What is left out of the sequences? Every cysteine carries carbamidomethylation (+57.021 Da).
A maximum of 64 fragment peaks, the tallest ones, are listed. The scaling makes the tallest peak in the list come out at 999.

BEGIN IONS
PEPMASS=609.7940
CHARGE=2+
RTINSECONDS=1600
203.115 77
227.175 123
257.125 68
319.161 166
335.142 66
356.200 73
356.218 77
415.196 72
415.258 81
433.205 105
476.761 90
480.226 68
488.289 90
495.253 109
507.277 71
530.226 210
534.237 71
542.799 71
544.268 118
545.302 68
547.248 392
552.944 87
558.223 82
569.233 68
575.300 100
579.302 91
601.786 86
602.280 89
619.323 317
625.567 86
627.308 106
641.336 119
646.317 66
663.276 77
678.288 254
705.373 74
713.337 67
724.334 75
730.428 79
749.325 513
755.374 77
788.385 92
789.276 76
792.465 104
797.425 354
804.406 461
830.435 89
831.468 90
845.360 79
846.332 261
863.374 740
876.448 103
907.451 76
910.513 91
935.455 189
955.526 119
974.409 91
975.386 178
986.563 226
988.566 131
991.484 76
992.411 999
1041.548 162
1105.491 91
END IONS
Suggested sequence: LLENAMNNS[Formyl]GK (prob. 90%)
Modifications: formylation on S9; Molecular formula: C49H83N15O19S; Monoisotopic mass: 1217.5710 Da; Mass error: +2.0 ppm; Bond coverage: 8 of 10; Observed mass: 1217.573 Da; Residues whose order the peaks leave open: S9-K11
Peak labels:
y9: 992.411
y8: 863.374
y7: 749.325
y5: 547.248
y6: 678.288
y5-NH3: 530.226
y9-NH3: 975.386
y3: 319.161
b2: 227.175
y4: 433.205
y10: 1105.491
y8-H2O: 845.360
b3: 356.218
y4-H2O: 415.196

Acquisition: Sample from Adineta vaga. The enzyme used for digestion was trypsin. The data come from timsTOF Pro.